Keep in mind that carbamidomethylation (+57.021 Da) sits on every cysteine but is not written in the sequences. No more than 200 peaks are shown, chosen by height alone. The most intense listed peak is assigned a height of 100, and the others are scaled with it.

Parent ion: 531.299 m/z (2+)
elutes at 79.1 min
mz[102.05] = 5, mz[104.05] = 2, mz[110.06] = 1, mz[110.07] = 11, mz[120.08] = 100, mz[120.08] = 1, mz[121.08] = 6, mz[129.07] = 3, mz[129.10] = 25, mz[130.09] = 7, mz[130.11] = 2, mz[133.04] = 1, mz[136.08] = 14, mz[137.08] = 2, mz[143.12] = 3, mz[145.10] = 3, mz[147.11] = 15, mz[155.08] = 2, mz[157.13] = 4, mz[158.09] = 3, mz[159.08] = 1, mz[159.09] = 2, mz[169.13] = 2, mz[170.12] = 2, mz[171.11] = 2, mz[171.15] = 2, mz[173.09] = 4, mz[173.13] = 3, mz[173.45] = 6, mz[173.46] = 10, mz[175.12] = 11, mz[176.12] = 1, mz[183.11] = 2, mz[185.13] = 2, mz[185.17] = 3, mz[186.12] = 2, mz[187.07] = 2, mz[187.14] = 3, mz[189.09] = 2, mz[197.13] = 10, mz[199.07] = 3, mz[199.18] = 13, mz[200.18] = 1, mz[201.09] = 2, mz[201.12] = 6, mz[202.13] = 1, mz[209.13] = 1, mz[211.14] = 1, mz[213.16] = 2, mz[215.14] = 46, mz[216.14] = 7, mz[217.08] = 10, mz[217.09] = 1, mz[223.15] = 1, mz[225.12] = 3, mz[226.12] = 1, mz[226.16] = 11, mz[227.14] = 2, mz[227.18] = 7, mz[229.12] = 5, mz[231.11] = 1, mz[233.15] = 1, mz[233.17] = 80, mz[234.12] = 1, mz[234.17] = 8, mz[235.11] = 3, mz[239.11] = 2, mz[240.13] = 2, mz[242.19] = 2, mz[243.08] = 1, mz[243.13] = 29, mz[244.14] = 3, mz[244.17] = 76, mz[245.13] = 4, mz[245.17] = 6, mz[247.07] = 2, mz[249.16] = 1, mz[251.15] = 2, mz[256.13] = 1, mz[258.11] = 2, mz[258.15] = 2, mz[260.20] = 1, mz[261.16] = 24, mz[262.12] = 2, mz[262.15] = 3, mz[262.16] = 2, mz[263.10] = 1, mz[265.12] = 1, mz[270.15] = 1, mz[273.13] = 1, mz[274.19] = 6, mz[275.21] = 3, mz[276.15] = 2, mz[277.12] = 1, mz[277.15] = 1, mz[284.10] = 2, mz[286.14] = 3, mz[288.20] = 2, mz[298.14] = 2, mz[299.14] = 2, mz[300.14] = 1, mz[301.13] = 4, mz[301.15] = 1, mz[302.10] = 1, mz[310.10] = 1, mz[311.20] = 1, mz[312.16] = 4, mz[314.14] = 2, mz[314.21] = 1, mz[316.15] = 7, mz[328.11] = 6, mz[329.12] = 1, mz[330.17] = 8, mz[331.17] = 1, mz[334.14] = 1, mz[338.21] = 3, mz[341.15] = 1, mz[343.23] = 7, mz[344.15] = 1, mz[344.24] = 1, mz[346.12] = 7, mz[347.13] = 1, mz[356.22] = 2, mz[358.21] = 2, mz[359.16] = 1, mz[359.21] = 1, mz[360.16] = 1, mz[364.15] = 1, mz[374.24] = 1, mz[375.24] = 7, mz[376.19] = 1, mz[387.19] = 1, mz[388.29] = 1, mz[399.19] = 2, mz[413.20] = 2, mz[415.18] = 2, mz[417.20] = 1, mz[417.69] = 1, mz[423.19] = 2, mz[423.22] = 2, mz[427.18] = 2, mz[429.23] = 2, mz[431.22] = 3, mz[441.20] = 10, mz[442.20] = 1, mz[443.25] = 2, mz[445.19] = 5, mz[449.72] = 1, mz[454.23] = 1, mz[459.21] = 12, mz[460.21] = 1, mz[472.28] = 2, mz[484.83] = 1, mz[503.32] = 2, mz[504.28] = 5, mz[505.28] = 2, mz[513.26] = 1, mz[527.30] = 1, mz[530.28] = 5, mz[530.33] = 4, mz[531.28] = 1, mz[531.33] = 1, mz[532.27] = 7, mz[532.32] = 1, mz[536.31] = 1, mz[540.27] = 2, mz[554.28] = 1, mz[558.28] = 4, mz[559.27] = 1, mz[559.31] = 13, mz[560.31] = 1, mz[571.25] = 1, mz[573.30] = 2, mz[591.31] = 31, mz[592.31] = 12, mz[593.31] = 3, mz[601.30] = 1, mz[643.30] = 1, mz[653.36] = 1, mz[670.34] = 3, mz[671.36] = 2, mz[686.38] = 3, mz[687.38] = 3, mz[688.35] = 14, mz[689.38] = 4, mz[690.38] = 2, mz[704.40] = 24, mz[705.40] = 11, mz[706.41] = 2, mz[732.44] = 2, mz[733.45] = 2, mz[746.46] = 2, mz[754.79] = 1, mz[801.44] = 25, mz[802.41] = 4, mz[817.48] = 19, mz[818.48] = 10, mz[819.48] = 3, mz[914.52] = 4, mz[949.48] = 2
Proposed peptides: {"FLLESEVPK": "confident"}
Modified residues: none | Calculated mass: 1060.5805 Da | Intensity explained: 60% | Bonds covered: 8 of 8 | Protein: Efflux ABC transporter, permease protein (HMPREF0397_0849, D5RCB4) | Residues the ladder does not order: none
Peaks accounted for: 120.08: Imm-F; 233.17: a2; 244.17: y2; 215.14: internal LE-CO; 243.13: internal LE; 129.10: y1-H2O; 801.44: y7; 261.16: b2; 147.11: y1; 688.35: y6; 559.31: y5; 199.18: internal LL-CO; 459.21: internal LESE; 226.16: y2-H2O; 217.08: internal ES; 197.13: internal VP; 234.17: a2 isotope; 330.17: internal LES; 216.14: internal LE-CO isotope; 343.23: y3; 316.15: internal SEV; 346.12: internal ESE; 227.18: internal LL; 130.09: y1-NH3; 121.08: Imm-F isotope; 328.11: internal ESE-H2O; 201.12: internal EV-CO; 245.17: y2 isotope; 102.05: Imm-E; 445.19: internal ESEV; 229.12: internal EV; 312.16: internal LES-H2O; 914.52: y8; 225.12: internal LE-H2O; 670.34: y6-H2O; 244.14: internal LE isotope; 199.07: internal ES-H2O; 338.21: internal LLE-H2O; 472.28: y4; 356.22: internal LLE; 298.14: internal SEV-H2O; 443.25: internal LLES; 262.16: b2 isotope; 169.13: internal VP-CO; 413.20: internal SEVP; 130.11: y1-H2O isotope; 227.14: y2-NH3; 189.09: internal ES-CO; 200.18: internal LL-CO isotope; 460.21: internal LESE isotope; 347.13: internal ESE isotope; 202.13: internal EV-CO isotope; 374.24: b3; 560.31: y5 isotope; 329.12: internal ESE-H2O isotope; 331.17: internal LES isotope; 344.24: y3 isotope

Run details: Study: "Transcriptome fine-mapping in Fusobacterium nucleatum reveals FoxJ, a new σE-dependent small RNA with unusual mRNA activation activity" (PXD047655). Organism of origin: Fusobacterium nucleatum subsp. nucleatum ATCC 23726. Experimental condition: strain: ATCC 23726; material: cells; genome: NZ_CP028109.1. Proteolysis: trypsin. These are HCD spectra acquired on Orbitrap Fusion.